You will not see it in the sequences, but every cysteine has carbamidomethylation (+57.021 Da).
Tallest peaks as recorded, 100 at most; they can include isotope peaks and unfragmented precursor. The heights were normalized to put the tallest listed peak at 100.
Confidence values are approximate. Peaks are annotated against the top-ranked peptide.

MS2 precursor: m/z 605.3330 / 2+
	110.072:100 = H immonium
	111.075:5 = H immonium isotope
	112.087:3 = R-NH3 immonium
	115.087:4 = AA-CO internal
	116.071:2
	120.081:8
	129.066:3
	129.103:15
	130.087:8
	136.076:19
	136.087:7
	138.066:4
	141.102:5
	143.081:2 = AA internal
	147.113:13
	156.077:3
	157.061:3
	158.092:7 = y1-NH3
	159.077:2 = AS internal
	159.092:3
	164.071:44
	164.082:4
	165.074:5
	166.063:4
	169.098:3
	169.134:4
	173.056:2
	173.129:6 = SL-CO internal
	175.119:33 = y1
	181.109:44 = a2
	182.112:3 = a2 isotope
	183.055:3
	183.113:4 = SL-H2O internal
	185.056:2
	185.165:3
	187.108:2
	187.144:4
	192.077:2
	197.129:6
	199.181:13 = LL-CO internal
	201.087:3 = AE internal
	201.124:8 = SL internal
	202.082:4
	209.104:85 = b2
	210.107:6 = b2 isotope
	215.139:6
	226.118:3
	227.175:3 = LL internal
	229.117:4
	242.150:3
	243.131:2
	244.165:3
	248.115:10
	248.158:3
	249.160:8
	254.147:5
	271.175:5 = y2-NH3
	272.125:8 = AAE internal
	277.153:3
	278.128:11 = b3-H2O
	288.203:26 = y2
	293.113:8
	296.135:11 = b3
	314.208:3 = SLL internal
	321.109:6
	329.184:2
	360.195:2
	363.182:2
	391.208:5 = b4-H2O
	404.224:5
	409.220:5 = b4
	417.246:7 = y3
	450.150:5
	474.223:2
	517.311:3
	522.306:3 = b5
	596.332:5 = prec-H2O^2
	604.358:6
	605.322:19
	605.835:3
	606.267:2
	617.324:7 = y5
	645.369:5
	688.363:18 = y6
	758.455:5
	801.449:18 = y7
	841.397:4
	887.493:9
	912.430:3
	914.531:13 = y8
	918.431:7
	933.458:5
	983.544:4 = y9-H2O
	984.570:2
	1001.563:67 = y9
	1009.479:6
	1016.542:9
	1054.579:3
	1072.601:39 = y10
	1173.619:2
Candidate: HASLLAAEELR - confident, 99%
PTMs: none
Formula: C52H88N16O17
Calculated mass: 1208.6513 Da
Precursor error: +0.1 ppm
Explained intensity: 62%
Bonds covered: 9 of 10
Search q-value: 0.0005
Order not shown by the fragments: A7-E8

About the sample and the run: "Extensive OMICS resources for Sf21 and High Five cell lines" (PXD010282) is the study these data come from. Species listed for the study: Spodoptera frugiperda and Trichoplusia ni. The sample: strain: Sf21; material: cells; extract: tryptic peptides, high pH reversed-phase prefractionated; method: MaxQuant Andromeda peak list, HCD FTMS. Digestion was done with trypsin. Peaks come from MaxQuant's processed lists, in which most multiply charged fragments are given as 1+.